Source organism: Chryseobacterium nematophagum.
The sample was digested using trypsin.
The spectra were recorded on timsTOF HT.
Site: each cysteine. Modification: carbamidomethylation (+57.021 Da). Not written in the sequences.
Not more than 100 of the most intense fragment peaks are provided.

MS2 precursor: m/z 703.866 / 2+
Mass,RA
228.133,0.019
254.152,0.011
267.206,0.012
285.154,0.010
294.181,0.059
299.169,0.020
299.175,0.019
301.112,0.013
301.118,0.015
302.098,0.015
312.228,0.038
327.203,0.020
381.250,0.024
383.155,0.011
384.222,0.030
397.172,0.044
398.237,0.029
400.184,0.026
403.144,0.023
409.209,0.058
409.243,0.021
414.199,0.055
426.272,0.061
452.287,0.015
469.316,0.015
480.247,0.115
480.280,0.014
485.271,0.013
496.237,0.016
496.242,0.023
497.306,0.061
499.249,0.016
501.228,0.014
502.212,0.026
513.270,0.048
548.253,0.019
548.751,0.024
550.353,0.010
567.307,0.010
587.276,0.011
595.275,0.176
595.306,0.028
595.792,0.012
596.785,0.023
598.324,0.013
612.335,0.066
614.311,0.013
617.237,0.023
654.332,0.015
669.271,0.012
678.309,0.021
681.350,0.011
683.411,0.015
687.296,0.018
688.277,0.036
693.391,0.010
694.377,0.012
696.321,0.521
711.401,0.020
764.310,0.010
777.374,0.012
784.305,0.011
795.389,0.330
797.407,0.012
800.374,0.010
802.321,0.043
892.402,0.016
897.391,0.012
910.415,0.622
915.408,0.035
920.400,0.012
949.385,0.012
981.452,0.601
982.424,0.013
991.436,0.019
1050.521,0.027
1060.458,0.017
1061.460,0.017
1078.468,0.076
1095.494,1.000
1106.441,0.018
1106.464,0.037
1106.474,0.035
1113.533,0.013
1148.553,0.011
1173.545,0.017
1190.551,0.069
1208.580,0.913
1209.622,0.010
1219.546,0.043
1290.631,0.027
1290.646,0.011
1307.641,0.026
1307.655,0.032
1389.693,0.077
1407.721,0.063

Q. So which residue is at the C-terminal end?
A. K, lysine.

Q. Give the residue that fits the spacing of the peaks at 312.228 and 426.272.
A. They sit 114.044 apart, and that matches asparagine (N) (residue mass 114.043).

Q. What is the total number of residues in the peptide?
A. Residue count: 13.

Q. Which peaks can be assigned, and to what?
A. y2 +FK = 294.18 | y3 +D = 409.21 | y4 +A = 480.25 | y5 +D = 595.28 | y6 +T = 696.32 | y7 +V = 795.39 | y8 +D = 910.42 | y9 +A = 981.45 | y10 +N = 1095.49 | y10^2+ = 548.25 | y11 +I = 1208.58 | y12 +V = 1307.64 | y12^2+ = 654.33 | b3 +VVI = 312.23 | b4 +N = 426.27 | b5 +A = 497.31 | b6 +D = 612.34 | b7 +V = 711.40 | b11 = 1113.53 | y6-H2O = 678.31 | y7-H2O = 777.37 | y8-H2O = 892.40 | y10-NH3 = 1078.47 | y11-H2O^2+ = 595.79 | y12-NH3 = 1290.63 | b4-NH3 = 409.24 | b5-NH3 = 480.28 | b6-NH3 = 595.31 | b7-H2O = 693.39 | b7-NH3 = 694.38 | a5 = 469.32 | a7 = 683.41 | internal-IN = 228.13 | internal-INA = 299.17 | internal-NAD = 301.11 | internal-DAD = 302.10 | internal-VIN = 327.20 | internal-VINA = 398.24 | internal-NADV = 400.18 | internal-TDAD = 403.14 | internal-INAD = 414.20 | y10^2+ iso1 = 548.75

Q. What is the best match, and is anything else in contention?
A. VVINADVTDADFK (0.99)